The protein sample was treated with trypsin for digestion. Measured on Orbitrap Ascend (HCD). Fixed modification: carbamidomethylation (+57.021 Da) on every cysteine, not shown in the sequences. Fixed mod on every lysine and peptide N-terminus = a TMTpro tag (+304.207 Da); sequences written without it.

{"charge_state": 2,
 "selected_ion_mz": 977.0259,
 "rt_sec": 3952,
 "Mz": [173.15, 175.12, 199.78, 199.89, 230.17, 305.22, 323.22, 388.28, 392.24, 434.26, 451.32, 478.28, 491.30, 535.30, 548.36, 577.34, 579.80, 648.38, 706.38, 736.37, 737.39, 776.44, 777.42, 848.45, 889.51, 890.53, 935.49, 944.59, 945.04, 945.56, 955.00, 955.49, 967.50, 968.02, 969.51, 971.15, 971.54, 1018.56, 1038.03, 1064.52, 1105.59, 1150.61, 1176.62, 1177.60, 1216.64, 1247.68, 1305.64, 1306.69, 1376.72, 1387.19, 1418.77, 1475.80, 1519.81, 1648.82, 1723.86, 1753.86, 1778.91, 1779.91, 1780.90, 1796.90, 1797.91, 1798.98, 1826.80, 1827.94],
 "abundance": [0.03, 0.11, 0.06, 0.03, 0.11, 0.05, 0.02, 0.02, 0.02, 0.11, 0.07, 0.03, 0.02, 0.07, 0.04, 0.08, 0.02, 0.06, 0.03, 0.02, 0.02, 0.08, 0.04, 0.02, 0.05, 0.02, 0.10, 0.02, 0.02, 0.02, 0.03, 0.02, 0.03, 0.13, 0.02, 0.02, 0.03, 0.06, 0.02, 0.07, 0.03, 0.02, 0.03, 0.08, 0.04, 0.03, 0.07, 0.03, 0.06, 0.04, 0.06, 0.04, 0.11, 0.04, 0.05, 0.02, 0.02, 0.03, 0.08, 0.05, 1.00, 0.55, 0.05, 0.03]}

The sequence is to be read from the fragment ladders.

The neutral mass is 1952.037 Da for the 2+ precursor at m/z 977.0259.

y series, C-terminal end first, starting from the mass of water plus a proton (19.018):
y1 175.12: +156.10 = R
y? 478.28: +303.16 = possibly F + R
y? 577.34: +99.06 = V
y? 706.38: +129.04 = E
y? 777.42: +71.04 = A
y? 848.45: +71.03 = A
y? 935.49: +87.04 = S
y? 1064.52: +129.03 = E
y? 1177.60: +113.08 = L/I
y? 1305.64: +128.04 = Q
Between the last y ion and the whole peptide (MH+): 647.40 = a gap that this step does not resolve

From a start of one proton (1.007), the b ions read from the N-terminal end:
b1 434.26: +433.25 = E with the terminal +304.21
b2 535.30: +101.04 = T
b3 648.38: +113.08 = L/I
b4 776.44: +128.06 = Q
b5 889.51: +113.07 = L/I
b6 1018.56: +129.05 = E
b7 1105.59: +87.03 = S
b8 1176.62: +71.03 = A
b9 1247.68: +71.06 = A
b10 1376.72: +129.04 = E
b11 1475.80: +99.08 = V

So far the sequence reads ETLQLESAAEV[303.16]R, with masses in place of the unread parts. L = Leu or Ile.

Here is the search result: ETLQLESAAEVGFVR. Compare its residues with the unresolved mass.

303.16 Da is GFV, whose residues add up to 303.158.
Its calculated mass is 1952.054 Da, and the precursor gives 1952.037.

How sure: 0.99
Identified fragments:
175.12 → y1
434.26 → b1
478.28 → y4
535.30 → b2
577.34 → y5
648.38 → b3
706.38 → y6
776.44 → b4
777.42 → y7
848.45 → y8
889.51 → b5
935.49 → y9
968.02 → precursor-H2O^2
1018.56 → b6
1064.52 → y10
1105.59 → b7
1176.62 → b8
1177.60 → y11
1247.68 → b9
1305.64 → y12
1376.72 → b10
1418.77 → y13
1475.80 → b11
1519.81 → y14
1778.91 → b14
1779.91 → b14 M+1